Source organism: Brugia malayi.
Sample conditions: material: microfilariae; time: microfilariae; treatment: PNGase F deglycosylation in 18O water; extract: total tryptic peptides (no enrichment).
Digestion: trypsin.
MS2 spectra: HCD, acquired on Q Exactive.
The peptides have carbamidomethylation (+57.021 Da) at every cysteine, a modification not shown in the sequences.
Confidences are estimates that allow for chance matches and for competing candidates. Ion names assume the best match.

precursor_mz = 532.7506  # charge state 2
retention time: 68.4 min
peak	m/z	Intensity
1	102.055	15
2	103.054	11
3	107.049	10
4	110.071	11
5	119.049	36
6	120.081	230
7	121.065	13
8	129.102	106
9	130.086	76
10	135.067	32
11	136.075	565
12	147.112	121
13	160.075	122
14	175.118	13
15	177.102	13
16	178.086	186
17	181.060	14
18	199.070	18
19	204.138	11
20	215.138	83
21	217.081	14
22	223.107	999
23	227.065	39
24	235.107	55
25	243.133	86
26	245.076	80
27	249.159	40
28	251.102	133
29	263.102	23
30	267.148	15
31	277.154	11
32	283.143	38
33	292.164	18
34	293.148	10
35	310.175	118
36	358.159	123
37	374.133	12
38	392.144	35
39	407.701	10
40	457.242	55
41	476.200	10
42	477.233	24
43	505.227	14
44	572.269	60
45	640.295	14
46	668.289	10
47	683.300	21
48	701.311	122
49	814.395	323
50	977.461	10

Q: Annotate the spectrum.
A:
- 147.112: y1+ +K
- 310.175: y2+ +Y
- 457.242: y3+ +F
- 572.269: y4+ +D
- 701.311: y5+ +E
- 814.395: y6+ +L
- 407.701: y6++
- 977.461: y7+ +Y
- 251.102: b2+ +SY
- 129.102: y1-H2O+
- 130.086: y1-NH3+
- 292.164: y2-H2O+
- 293.148: y2-NH3+
- 683.300: y5-H2O+
- 223.107: a2+
- 215.138: int(LE-CO)
- 217.081: int(ED-CO)
- 227.065: int(ED-H2O)
- 235.107: int(DF-CO)
- 243.133: int(LE)
- 245.076: int(ED)
- 249.159: int(YL-CO)
- 263.102: int(DF)
- 277.154: int(YL)
- 358.159: int(LED)
- 374.133: int(EDF-H2O)
- 392.144: int(EDF)
- 505.227: int(LEDF)
- 102.055: Imm-E
- 120.081: Imm-F
- 136.075: Imm-Y

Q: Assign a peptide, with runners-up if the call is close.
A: SYLEDFYK
Match confidence: near certain

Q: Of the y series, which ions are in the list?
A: y1, y2, y3, y4, y5, y6 and y7.

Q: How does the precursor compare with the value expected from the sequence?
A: Calc. m/z 532.7504, error +0.4 ppm.

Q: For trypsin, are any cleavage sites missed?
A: None present.